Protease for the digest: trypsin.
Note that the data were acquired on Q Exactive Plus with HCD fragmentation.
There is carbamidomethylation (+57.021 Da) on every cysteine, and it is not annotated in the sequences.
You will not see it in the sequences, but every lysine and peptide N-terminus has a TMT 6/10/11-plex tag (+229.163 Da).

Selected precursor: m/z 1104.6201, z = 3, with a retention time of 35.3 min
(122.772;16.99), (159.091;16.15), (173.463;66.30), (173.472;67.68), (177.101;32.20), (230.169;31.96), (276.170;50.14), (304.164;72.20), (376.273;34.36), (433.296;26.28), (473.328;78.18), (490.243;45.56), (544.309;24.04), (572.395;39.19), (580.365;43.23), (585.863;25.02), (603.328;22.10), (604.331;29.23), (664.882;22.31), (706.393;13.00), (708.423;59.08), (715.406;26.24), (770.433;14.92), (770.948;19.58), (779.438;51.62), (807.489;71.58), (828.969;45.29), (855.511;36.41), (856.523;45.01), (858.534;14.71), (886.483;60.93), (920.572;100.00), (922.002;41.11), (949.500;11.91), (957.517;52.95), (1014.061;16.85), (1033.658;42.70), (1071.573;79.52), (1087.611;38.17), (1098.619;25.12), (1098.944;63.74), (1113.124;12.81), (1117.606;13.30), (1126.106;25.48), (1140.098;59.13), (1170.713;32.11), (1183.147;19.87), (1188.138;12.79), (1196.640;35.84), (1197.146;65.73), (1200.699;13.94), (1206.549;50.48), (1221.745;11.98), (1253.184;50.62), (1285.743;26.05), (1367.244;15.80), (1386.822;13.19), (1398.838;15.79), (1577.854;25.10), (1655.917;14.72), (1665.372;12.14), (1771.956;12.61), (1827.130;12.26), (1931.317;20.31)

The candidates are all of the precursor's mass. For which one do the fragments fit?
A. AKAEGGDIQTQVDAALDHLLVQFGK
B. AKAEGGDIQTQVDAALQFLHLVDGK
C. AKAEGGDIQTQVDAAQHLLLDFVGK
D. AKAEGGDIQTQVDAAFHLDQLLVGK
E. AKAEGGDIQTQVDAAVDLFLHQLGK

A - AKAEGGDIQTQVDAALDHLLVQFGK.

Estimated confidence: 99%
Interpreted peaks:
y6 920.572
b17^2+ 1071.573
y5 807.489
b19^2+ M+1 1197.146
precursor-NH3^3+ 1098.944
b13^2+ 886.483
b18^2+ 1140.098
y4 708.423
b15^2+ 957.517
b11^2+ 779.438
b20^2+ 1253.184
b12^2+ 828.969
y3 580.365
y7 1033.658
b14^2+ 922.002
b7 1087.611
b19^2+ 1196.640
y1 376.273
y8 1170.713
whole tag 230.169
y2 433.296
b10^2+ 715.406
y9 1285.743
precursor-H2O^3+ 1098.619
y8^2+ 585.863
b7^2+ 544.309
b9^2+ 664.882
y12^2+ 770.948
b16^2+ 1014.061
y10 1398.838
b11-H2O^2+ 770.433
y13 1655.917
b4 858.534
b8 1200.699
b10-H2O^2+ 706.393
y18^2+ 1113.124
b19-NH3^2+ 1188.138
b13 1771.956